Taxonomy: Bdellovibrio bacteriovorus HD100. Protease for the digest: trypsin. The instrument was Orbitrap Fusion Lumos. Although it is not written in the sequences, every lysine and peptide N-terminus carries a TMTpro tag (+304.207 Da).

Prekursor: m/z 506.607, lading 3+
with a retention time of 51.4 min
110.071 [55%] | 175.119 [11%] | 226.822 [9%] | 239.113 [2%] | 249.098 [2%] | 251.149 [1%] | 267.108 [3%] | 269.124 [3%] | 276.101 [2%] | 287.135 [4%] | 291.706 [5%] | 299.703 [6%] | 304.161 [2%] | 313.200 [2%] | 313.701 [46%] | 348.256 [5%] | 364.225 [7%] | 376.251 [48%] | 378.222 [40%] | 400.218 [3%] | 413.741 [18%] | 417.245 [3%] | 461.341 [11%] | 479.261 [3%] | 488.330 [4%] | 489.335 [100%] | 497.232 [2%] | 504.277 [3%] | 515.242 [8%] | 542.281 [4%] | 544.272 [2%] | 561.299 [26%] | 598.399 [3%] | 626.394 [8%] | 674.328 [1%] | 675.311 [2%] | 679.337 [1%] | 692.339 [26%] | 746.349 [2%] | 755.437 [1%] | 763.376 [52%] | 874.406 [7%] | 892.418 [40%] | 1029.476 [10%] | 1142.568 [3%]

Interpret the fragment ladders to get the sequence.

The neutral mass calculated from the precursor m/z 506.607 and charge 3+ is 1516.799 Da.

y series | from C-terminus | start H2O + H+ (19.018):
y1 175.119: +156.101 = R
y2 304.161: +129.042 = E
y3 417.245: +113.084 = L/I
y4 504.277: +87.032 = S
y5 561.299: +57.022 = G
y6 692.339: +131.040 = M
y7 763.376: +71.037 = A
y8 892.418: +129.042 = E
y9 1029.476: +137.058 = H
y10 1142.568: +113.092 = L/I
Gap from the last y ion to MH+: 375.24 = A with the terminal +304.21

In the b series, reading runs from the N-terminus and begins at a proton (1.007):
b1 376.251: +375.244 = A with the terminal +304.21
b2 489.335: +113.084 = L/I
b3 626.394: +137.059 = H
b4 755.437: +129.043 = E

The assignment is AIHEAMGSLER, and calculation gives its mass as 1516.799 Da. Telling L from I takes more than these masses.

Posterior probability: 99%
Annotated peaks: 110.071: H immonium, 175.119: y1, 239.113: int(HE-CO), 249.098: int(HE-H2O), 251.149: int(IH), 267.108: int(HE), 276.101: int(MGS), 287.135: y2-NH3, 304.161: y2, 313.701: b3(2+), 348.256: a1, 376.251: b1, 378.222: b4(2+), 400.218: y3-NH3, 413.741: b5(2+), 417.245: y3, 461.341: a2, 479.261: b6(2+), 489.335: b2, 504.277: y4, 515.242: y9(2+), 542.281: b8-H2O(2+), 544.272: y5-NH3, 561.299: y5, 598.399: a3, 626.394: b3, 674.328: y6-H2O, 675.311: y6-NH3, 692.339: y6, 746.349: y7-NH3, 755.437: b4, 763.376: y7, 874.406: y8-H2O, 892.418: y8, 1029.476: y9, 1142.568: y10